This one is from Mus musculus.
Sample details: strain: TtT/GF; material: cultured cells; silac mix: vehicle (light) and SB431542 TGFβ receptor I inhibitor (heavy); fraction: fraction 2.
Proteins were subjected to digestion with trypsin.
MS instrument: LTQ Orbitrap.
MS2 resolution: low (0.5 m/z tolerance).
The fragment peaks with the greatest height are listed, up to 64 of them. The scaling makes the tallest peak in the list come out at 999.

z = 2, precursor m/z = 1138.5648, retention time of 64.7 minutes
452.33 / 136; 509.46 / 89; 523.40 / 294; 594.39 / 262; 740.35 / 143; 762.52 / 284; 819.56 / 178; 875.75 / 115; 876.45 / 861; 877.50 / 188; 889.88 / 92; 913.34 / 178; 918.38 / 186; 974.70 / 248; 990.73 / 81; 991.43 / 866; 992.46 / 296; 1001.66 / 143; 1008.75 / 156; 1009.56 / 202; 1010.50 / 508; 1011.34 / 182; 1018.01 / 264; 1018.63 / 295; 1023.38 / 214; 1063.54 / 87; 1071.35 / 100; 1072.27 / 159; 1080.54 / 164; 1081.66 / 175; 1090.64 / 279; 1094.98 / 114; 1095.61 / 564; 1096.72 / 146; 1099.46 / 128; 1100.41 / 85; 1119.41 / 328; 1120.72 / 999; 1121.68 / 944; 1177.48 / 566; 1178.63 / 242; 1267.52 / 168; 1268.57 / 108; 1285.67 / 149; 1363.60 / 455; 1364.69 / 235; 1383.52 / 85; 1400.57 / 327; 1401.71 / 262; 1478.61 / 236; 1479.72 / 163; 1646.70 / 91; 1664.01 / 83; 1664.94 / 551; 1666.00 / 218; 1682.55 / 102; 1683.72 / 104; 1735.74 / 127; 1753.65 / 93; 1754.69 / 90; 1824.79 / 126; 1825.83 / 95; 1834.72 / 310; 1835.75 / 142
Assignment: IQSLGLGEDWSVDGGPAAAGGGQK[Label:13C(6)], 99%
Mods: a heavy SILAC label on K24
Formula: C91[13C]6H152N28O35
Calculated monoisotopic mass: 2275.1176 Da
Mass error: -1.1 ppm
Order taken from the database: I1-Q2, G5-L6, G7-E8, P16-A18, G20-K24
Peak identities: 452.33 y5 | 523.40 y6 | 594.39 y7 or b6-H2O | 762.52 y9 | 819.56 y10 | 876.45 y11 | 877.50 y11+i | 913.34 b9 | 974.70 y21^2 | 991.43 y12 | 992.46 y12+i | 1018.01 y22^2 | 1090.64 y13 | 1099.46 b10 | 1100.41 b10+i | 1177.48 y14 | 1178.63 y14+i | 1267.52 b12-H2O | 1285.67 b12 | 1363.60 y15 | 1364.69 y15+i | 1383.52 b13-NH3 | 1400.57 b13 | 1401.71 b13+i | 1478.61 y16 | 1479.72 y16+i | 1646.70 y18-H2O | 1664.94 y18 | 1666.00 y18+i | 1735.74 b18-H2O | 1753.65 b18 | 1754.69 b18+i | 1824.79 b19 | 1825.83 b19+i | 1834.72 y20 | 1835.75 y20+i